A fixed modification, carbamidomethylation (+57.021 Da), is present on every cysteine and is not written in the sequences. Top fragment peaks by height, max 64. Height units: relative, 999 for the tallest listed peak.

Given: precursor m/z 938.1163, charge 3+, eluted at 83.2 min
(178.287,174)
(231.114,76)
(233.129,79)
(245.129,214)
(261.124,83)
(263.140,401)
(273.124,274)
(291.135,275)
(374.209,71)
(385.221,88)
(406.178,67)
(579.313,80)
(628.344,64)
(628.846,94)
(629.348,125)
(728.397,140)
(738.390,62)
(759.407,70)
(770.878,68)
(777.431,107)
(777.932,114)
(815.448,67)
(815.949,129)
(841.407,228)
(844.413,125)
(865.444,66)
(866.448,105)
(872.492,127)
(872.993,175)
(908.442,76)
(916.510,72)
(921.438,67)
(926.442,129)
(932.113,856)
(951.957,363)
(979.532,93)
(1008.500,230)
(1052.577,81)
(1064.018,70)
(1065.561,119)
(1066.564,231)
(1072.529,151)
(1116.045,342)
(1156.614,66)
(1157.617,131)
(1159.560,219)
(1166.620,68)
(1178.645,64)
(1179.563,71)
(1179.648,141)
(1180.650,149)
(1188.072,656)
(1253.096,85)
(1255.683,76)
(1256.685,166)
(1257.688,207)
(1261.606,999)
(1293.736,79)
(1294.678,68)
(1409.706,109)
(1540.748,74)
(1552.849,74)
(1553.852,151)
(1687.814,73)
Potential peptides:
  E[+14.0157]FFGSSQLSQFMDQNNPLSE[+14.0157]ITHK - 0.90
Molecular formula: C124H186N32O41S | Calculated mass: 2811.3174 Da | Intensity explained: 60% | Bond coverage: 16 of 23 | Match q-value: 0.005 | From protein: DNA-directed RNA polymerase subunit beta (rpoB, P0A8V4) | Position in protein: 504-527 | Organism: Escherichia coli | Measured neutral mass: 2811.327 Da
Explained peaks:
(178.287,174) ?
(231.114,76) ?
(233.129,79) ?
(245.129,214) ?
(261.124,83) ?
(263.140,401) a2
(273.124,274) b2-H2O
(291.135,275) b2
(374.209,71) ?
(385.221,88) y3
(406.178,67) ?
(579.313,80) ?
(628.344,64) ?
(628.846,94) ?
(629.348,125) ?
(728.397,140) y6
(738.390,62) ?
(759.407,70) ?
(770.878,68) y13++
(777.431,107) ?
(777.932,114) ?
(815.448,67) ?
(815.949,129) ?
(841.407,228) y22+++
(844.413,125) y14++
(865.444,66) ?
(866.448,105) ?
(872.492,127) ?
(872.993,175) ?
(908.442,76) y15++
(916.510,72) ?
(921.438,67) ?
(926.442,129) ?
(932.113,856) p-H2O+++
(951.957,363) y16++
(979.532,93) ?
(1008.500,230) y17++
(1052.577,81) y9
(1064.018,70) y18-NH3++
(1065.561,119) ?
(1066.564,231) ?
(1072.529,151) y18++
(1116.045,342) y19++
(1156.614,66) ?
(1157.617,131) ?
(1159.560,219) y20++
(1166.620,68) y10
(1178.645,64) ?
(1179.563,71) y21-NH3++
(1179.648,141) ?
(1180.650,149) ?
(1188.072,656) y21++
(1253.096,85) y22-NH3++
(1255.683,76) ?
(1256.685,166) ?
(1257.688,207) ?
(1261.606,999) y22++
(1293.736,79) ?
(1294.678,68) y11
(1409.706,109) y12
(1540.748,74) y13
(1552.849,74) ?
(1553.852,151) ?
(1687.814,73) y14

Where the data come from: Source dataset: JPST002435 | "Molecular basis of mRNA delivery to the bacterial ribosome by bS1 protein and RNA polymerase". Taxonomy: Escherichia coli. Whole-cell cross-linking of E. coli, RpoB pull-down, digestion, peptide size-exclusion chromatography fractionation; LC-MS/MS on Orbitrap Fusion Lumos. Sample details: fraction: peptide SEC fraction 7. Peptides were generated by digestion with trypsin. MS instrument: Orbitrap Fusion Lumos | fragmentation: HCD.